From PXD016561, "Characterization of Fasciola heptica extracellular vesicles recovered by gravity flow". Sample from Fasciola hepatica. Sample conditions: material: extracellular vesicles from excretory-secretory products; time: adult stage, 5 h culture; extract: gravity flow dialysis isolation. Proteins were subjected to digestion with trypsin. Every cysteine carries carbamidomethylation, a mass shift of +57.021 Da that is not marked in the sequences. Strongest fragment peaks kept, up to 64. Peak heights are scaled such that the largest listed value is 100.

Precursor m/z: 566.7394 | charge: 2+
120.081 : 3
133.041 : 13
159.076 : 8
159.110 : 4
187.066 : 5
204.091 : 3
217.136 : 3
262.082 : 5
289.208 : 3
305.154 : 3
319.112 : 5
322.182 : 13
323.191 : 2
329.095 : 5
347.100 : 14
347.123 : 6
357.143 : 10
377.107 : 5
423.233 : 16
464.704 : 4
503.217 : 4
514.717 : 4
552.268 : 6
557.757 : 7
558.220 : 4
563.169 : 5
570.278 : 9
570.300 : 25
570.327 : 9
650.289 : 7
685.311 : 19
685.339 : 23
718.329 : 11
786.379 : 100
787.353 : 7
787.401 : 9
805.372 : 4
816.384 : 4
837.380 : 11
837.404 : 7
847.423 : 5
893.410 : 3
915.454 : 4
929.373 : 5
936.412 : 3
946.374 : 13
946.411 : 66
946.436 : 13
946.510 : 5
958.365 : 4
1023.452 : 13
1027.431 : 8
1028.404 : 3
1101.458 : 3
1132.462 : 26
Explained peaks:
* 120.081 = immonium F
* 133.041 = immonium C(cam)
* 159.076 = a2
* 319.112 = a3
* 322.182 = y2
* 329.095 = b3-H2O
* 347.100 = b3
* 423.233 = y3
* 464.704 = y7-H2O++
* 558.220 = prec-NH3++
* 563.169 = b5
* 570.300 = y4
* 685.339 = y5
* 786.379 = y6
* 929.373 = y7-NH3
* 946.411 = y7
* 958.365 = b8
* 1132.462 = prec
Candidates: {"DACTDFTFR": "very high"}
Modified residues: only the fixed ones | Error: -1.1 ppm | Protein: Merlin/moesin/ezrin/radixin (D915_005937, A0A4E0RBC1) | Position in protein: 74-82 | Precursor neutral mass: 1131.464 Da | Order not fixed by the main ion series: D1-A2